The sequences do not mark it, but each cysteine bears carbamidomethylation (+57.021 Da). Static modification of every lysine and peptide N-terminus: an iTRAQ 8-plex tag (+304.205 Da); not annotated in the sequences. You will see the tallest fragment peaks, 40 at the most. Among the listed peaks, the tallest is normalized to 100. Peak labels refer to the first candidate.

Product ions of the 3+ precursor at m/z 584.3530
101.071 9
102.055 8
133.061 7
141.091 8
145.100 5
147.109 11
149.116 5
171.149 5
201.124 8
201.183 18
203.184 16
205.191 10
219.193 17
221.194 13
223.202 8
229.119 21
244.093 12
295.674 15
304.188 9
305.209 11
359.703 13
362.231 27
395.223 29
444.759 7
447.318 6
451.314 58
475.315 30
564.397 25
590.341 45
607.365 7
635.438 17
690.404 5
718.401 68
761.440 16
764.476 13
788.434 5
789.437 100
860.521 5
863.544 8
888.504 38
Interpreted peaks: [(451.314, "y_1"), (564.397, "y_2"), (635.438, "y_3"), (764.476, "y_4"), (863.544, "y_5"), (362.231, "b_1"), (475.315, "b_2"), (590.341, "b_3"), (718.401, "b_4"), (789.437, "b_5"), (888.504, "b_6"), (447.318, "a_2"), (690.404, "a_4"), (761.440, "a_5"), (229.119, "internal ID"), (244.093, "internal DQ"), (101.071, "imm Q"), (102.055, "imm E"), (305.209, "tag ion")]
Suggested sequence: GIDQAVVEALK
Match confidence: 99%
Close rivals: -
PTMs: only the fixed ones | Theoretical neutral mass: 1750.0450 Da | Error: -4.5 ppm | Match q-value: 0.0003

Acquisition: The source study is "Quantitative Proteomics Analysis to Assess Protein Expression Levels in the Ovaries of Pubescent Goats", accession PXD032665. Source organism: Capra hircus. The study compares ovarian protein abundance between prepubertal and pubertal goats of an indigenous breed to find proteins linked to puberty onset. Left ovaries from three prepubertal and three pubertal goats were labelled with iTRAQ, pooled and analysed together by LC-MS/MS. Sample conditions: strain: Anhui white goat; material: ovary; itraq mix: prepubertal and pubertal ovaries. Proteolysis was carried out with trypsin. Spectra were acquired on Q Exactive HF.